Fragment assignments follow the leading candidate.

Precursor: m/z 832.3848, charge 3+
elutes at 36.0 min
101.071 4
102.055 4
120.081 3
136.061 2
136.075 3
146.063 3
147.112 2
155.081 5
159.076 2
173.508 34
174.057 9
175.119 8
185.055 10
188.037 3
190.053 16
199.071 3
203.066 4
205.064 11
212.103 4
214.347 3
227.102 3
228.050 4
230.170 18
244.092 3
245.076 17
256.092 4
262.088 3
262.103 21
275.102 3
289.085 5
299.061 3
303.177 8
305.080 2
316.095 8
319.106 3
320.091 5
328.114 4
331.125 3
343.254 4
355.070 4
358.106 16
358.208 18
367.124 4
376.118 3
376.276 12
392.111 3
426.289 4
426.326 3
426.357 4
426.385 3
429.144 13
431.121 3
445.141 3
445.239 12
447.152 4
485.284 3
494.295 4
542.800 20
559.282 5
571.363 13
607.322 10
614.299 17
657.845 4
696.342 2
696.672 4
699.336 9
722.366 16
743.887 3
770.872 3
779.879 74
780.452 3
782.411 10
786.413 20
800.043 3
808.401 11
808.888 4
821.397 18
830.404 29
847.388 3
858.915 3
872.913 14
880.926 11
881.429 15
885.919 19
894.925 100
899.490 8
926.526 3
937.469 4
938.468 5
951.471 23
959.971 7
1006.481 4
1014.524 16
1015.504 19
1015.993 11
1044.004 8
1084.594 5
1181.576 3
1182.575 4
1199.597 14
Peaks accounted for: 101.071 [immonium Q]; 102.055 [immonium E]; 205.064 [internal GM(+15.99)]; 230.170 [tag ion]; 244.092 [y2-H2O+]; 245.076 [y2-NH3+]; 262.103 [y2+]; 319.106 [internal GM(+15.99)N]; 343.254 [b1+]; 392.111 [y3-NH3+]; 485.284 [b6++]; 542.800 [b7++]; 571.363 [b3+]; 607.322 [b8++]; 657.845 [b9++]; 722.366 [b10++]; 770.872 [b11-H2O++]; 779.879 [b11++]; 821.397 [b12-H2O++]; 830.404 [b12++]; 885.919 [b13-H2O++]; 894.925 [b13++]; 951.471 [b14++]; 1015.504 [b15++]; 1044.004 [b16++]; 1084.594 [b7+]
Peptide call: (+229.16)-LLDRNQDETEDTELQGM(+15.99)NE
Reliability: confident
Could also be: none close
PTMs: a TMT 6/10/11-plex tag on the N-terminus and oxidation on M17
Theoretical neutral mass: 2494.1332 Da
Mass error: -0.3 ppm
Backbone bonds with an ion: 14 of 18
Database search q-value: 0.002
Source protein: Chromodomain-helicase-DNA-binding protein 4 (CHD4, Q14839)
Location: 1257-1275
Observed mass: 2494.133 Da
Order not shown by the fragments: L2-D3, R4-Q6, N18-E19

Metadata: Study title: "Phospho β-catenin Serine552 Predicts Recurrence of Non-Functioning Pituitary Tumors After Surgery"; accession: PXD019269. The sample originates from Homo sapiens. SDS lysis of frozen tumour tissue, pooling per subgroup, trypsin digestion, TMT 4-plex labelling, basic pH RP fractionation into 12 fractions, TiO2 phosphopeptide enrichment; nanoLC-MS/MS on Orbitrap Fusion/Velos, HCD, data-dependent. Digested with trypsin. Fragmentation by HCD.